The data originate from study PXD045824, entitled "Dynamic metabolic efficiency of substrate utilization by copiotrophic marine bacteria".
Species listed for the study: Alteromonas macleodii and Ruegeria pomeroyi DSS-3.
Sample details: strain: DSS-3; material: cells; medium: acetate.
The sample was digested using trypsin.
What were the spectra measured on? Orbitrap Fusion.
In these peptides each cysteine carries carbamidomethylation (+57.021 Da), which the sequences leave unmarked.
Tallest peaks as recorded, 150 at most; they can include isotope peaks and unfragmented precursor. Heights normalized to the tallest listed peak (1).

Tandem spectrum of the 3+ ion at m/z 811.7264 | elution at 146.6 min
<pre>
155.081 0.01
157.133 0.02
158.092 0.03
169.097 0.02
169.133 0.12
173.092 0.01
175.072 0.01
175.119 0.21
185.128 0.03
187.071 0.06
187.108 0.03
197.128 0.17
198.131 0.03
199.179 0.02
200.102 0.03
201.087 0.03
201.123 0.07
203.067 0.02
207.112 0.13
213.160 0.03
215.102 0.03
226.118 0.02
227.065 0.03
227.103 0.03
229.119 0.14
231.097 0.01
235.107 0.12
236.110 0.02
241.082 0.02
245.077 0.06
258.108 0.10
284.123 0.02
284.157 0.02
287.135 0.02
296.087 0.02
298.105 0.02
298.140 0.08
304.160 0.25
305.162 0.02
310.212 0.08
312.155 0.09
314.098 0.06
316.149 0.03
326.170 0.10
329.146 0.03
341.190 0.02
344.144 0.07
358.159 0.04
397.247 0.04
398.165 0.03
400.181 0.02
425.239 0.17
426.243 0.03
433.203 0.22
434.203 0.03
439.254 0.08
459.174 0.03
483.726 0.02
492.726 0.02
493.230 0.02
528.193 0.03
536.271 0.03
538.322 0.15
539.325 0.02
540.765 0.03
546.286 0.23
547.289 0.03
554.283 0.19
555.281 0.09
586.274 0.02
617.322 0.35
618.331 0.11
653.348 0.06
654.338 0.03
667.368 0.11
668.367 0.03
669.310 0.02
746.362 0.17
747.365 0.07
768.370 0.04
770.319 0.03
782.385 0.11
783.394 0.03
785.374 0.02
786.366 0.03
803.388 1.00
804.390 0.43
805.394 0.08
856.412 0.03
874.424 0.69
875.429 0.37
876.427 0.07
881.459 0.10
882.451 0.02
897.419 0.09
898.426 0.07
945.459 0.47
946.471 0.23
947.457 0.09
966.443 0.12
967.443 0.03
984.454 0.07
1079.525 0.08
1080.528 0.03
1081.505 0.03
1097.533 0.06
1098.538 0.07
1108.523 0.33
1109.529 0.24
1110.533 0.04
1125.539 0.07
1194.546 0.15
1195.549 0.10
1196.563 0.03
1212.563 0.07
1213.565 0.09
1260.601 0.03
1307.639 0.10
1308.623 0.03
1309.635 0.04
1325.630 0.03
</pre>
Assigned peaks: 175.119 is y1, 304.160 is y2, 433.203 is y3, 546.286 is y4, 617.322 is y5, 746.362 is y6, 803.388 is y7, 874.424 is y8, 945.459 is y9, 1108.523 is y10, 229.119 is b2, 326.170 is b3, 425.239 is b4, 538.322 is b5, 667.368 is b6, 782.385 is b7, 881.459 is b8, 1125.539 is b10, 1212.563 is b11, 1325.630 is b12, 158.092 is y1-17, 287.135 is y2-17, 785.374 is y7-18, 786.366 is y7-17, 856.412 is y8-18, 1194.546 is b11-18, 1307.639 is b12-18, 201.123 is a2, 397.247 is a4, 1097.533 is a10, 157.133 is int. AI-28, 169.133 is int. PV-28, 173.092 is int. EA-28, 175.072 is int. DS-28, 185.128 is int. AI, 187.071 is int. GE, 187.108 is int. DV-28, 197.128 is int. PV, 200.102 is int. AAG, 201.087 is int. EA, 203.067 is int. DS, 207.112 is int. YA-28, 213.160 is int. VI, 215.102 is int. DV, 227.065 is int. ED-18, 235.107 is int. YA, 245.077 is int. ED, 258.108 is int. AGE, 298.140 is int. DSL-18, 310.212 is int. PVI, 312.155 is int. DPV, 316.149 is int. DSL, 329.146 is int. AAGE, 344.144 is int. EDV, 358.159 is int. IED, 439.254 is int. PVIE, 459.174 is int. DVED, 554.283 is int. PVIED, 653.348 is int. PVIEDV, 198.131 is int. PV 13C, 236.110 is int. YA 13C, 305.162 is y2 13C, 426.243 is b4 13C, 434.203 is y3 13C, 539.325 is b5 13C, 547.289 is y4 13C, 555.281 is int. PVIED 13C, 618.331 is y5 13C, 668.367 is b6 13C, 747.365 is y6 13C, 783.394 is b7 13C, 804.390 is y7 13C, 805.394 is y7 13C2, 875.429 is y8 13C, 876.427 is y8 13C2, 946.471 is y9 13C, 1098.538 is a10 13C, 1109.529 is y10 13C, 1110.533 is y10 13C2, 1195.549 is b11-18 13C, 1213.565 is b11 13C
Plausible peptides:
1) IDPVIEDVEDSLYAAGEAIEER - firm, 99%
Modified residues: none; Molecular formula: C105H165N25O41; Theoretical neutral mass: 2432.1595 Da; Precursor error: -0.9 ppm; Share of listed intensity explained: 87%; Bond coverage: 19 of 21; Protein's organism: Ruegeria pomeroyi; Residues the ladder does not order: I1-D2, E9-D10